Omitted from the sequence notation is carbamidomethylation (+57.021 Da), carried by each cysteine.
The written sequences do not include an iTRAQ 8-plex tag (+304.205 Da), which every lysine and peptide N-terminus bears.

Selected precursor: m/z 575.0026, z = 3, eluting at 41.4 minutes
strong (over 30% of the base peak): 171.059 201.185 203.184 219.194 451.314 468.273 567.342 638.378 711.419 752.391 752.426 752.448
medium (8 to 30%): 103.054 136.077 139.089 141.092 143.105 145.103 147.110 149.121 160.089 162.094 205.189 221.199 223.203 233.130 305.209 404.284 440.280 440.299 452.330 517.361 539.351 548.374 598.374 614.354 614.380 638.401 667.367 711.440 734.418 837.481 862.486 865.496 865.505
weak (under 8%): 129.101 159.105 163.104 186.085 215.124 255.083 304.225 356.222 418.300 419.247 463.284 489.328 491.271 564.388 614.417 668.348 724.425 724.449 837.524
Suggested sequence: YVANLFPYK (confidence 0.99)
Modified residues: only the fixed ones
Chemical formula: C70[13C]14H127N17[15N]2O19
Calculated monoisotopic mass: 1721.9966 Da
Share of listed intensity explained: 42%
Protein: Inorganic pyrophosphatase (Ppa1, Q9D819)
Residues: 80-88
Taxon: Mus musculus
Precursor neutral mass: 1721.986 Da
Residues the ladder does not order: none
Peaks accounted for:
immonium Y: 136.077
tag ion: 305.209
y3(2+): 356.222
y8(3+): 419.247
a1: 440.280
y1: 451.314
b1: 468.273
a2: 539.351
b2: 567.342
y2: 614.380
b3: 638.378
y3: 711.440
a4: 724.425
b4-H2O: 734.418
b4: 752.426
b5: 865.505

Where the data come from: Sampled organism(s): Mus musculus. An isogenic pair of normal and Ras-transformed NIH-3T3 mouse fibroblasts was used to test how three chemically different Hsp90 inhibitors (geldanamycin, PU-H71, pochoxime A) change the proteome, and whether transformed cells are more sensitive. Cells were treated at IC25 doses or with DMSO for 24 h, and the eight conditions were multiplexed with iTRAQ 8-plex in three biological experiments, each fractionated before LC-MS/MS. Sample details: material: cultured fibroblast cells; time: 24 h treatment; medium: DMEM with 10% fetal bovine serum; mixed in run: normal NIH-3T3 and Ras-transformed NIH-3T3 cells treated with vehicle (DMSO), geldanamycin, PU-H71 or pochoxime A. Proteins were subjected to digestion with trypsin. For these measurements the instrument was TripleTOF 5600.